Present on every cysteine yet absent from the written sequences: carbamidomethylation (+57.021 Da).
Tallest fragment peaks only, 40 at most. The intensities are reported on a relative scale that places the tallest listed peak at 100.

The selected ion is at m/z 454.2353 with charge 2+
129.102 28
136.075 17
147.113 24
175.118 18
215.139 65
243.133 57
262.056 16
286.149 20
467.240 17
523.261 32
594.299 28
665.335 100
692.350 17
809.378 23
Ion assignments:
136.075	Imm-Y
175.118	y1
215.139	a2
243.133	b2
286.149	y2-17
523.261	y4
594.299	y5
665.335	y6
ID: LEAAGYQR
How sure: very high
Mods: none | Molecular formula: C39H62N12O13 | Calculated monoisotopic mass: 906.4559 Da | Precursor error: +0.1 ppm | Intensity explained: 73% | Backbone bonds with an ion: 4 of 7 | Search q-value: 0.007 | Neutral mass: 906.456 Da | Residues the ladder does not order: L1-E2, G5-Q7

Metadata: Metaproteomic analysis of biological traces recovered from historical garments to identify proteins from humans, microbes and other organisms. Thirteen textile samples were analysed. Conditions of this sample: material: biological traces on historical clothing; extract: SDS-PAGE single band, trypsin digest. The peptides come from proteins digested with trypsin. The measurements were made on Orbitrap Astral.